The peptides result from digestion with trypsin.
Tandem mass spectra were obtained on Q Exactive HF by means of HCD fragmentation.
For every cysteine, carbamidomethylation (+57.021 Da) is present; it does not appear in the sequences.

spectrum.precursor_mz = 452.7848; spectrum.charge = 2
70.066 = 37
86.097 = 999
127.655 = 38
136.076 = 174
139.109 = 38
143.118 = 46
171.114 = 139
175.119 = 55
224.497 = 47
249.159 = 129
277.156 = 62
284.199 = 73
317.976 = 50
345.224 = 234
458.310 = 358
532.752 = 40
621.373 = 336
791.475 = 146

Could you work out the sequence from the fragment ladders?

The precursor appears at m/z 452.7848 with charge 2+; its neutral mass is 903.555 Da.

The y series goes from the C-terminus, and its starting value is water plus a proton (19.018):
y1 175.119: +156.101 = R
y3 345.224: +170.105 = perhaps A + V, or G + L/I (order unknown)
y4 458.310: +113.086 = L/I
y5 621.373: +163.063 = Y
y7 791.475: +170.102 = perhaps A + V, or G + L/I (order unknown)
Taking the last y ion from MH+ leaves 113.09 = L/I

For the b series, read from the N-terminus and start from a proton (1.007):
b2 171.114: +170.107 = perhaps A + V, or G + L/I (order unknown)
b3 284.199: +113.085 = L/I

b 171.114 plus y 791.475 differs from the neutral mass plus two protons by 57.02 = G

These steps get as far as LGLYL[170.105 Da]R, leaving the gaps open. Any L could be I.

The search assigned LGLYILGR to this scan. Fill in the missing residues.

Gap 170.105 -> LG (170.106)
The whole peptide comes to 903.554 Da, against 903.555 measured.

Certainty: 99%
Marked peaks: 86.097 [imm L/I], 136.076 [imm Y], 143.118 [a2], 171.114 [b2], 175.119 [y1], 249.159 [int(LY-CO)], 277.156 [int(LY)], 284.199 [b3], 345.224 [y3], 458.310 [y4], 621.373 [y5], 791.475 [y7]